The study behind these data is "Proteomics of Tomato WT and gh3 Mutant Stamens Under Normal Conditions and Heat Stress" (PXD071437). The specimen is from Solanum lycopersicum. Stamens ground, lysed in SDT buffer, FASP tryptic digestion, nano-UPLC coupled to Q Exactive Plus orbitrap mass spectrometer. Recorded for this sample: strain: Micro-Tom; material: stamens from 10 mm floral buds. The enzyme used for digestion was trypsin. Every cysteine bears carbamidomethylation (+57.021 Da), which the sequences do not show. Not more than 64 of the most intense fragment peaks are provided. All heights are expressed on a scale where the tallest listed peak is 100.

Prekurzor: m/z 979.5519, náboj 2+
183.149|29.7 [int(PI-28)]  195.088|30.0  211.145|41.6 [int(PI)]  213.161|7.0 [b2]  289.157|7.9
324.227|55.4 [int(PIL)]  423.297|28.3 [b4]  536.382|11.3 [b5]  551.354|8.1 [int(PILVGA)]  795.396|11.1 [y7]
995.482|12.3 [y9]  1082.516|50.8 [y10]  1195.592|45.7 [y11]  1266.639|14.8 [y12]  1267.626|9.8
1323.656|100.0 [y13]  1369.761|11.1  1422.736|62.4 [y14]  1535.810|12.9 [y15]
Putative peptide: IVPILVGALSAESEALYGR, 0.99
Mods: none; Error: +0.4 ppm; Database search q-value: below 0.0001; Species: Solanum lycopersicum; Measured neutral mass: 1957.089 Da; Residues whose order the peaks leave open: I1-V2, P3-I4, A11-E12, S13-R19